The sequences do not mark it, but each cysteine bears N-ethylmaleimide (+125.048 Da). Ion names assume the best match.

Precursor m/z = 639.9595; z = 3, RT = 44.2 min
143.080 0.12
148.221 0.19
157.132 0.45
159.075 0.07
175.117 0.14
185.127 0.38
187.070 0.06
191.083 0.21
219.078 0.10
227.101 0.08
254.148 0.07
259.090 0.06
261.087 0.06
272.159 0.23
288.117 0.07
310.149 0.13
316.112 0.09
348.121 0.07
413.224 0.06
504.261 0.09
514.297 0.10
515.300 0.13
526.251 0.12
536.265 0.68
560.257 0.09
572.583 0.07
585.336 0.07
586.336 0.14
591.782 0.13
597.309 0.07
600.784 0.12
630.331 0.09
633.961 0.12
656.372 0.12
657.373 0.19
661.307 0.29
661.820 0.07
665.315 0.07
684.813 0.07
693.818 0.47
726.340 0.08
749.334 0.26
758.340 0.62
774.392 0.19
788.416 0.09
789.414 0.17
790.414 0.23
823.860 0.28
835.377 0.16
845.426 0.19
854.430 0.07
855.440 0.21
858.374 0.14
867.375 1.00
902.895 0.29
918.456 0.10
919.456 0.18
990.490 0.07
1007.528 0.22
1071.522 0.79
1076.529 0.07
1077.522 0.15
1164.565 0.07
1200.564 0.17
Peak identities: [(175.117, "y1 +R"), (413.224, "y3 +TH"), (560.257, "y4 +M(+15.99)"), (661.307, "y5 +T"), (774.392, "y6 +L"), (845.426, "y7 +A"), (1071.522, "y9 +PE"), (536.265, "y9++"), (1200.564, "y10 +E"), (600.784, "y10++"), (665.315, "y11++ +E"), (693.818, "y12++ +G"), (758.340, "y13++ +E"), (823.860, "y14++ +M"), (867.375, "y15++ +S"), (902.895, "y16++ +A"), (185.127, "b2 +LA"), (272.159, "b3 +S"), (597.309, "y5-CH4SO"), (1007.528, "y9-CH4SO"), (591.782, "y10-H2O++"), (661.820, "y12-CH4SO++"), (684.813, "y12-H2O++"), (726.340, "y13-CH4SO++"), (749.334, "y13-H2O++"), (835.377, "y15-CH4SO++"), (858.374, "y15-H2O++"), (254.148, "b3-H2O"), (157.132, "a2"), (633.961, "prec-H2O+++"), (159.075, "internal AS"), (187.070, "internal EG"), (191.083, "internal SM-CO"), (219.078, "internal SM"), (227.101, "internal EP"), (259.090, "internal EE"), (261.087, "internal ME"), (316.112, "internal EGE"), (348.121, "internal SME")]
Sequence: LASMEGEEPEALTM(+15.99)THR
Match confidence: near certain, 99%
Chemical formula: C78H128N22O30S2 | Monoisotopic mass: 1916.8608 Da | Precursor mass error: -2.2 ppm | Intensity explained: 74% | Cleavages seen: 14 of 16 | Neutral mass: 1916.857 Da

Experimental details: Species listed for the study: Yarrowia lipolytica and Rhodotorula toruloides. Sample details: strain: IFO0880; material: cells; method: label-free data-dependent acquisition, Orbitrap Fusion Lumos. Proteolysis: trypsin. Fragmentation by HCD.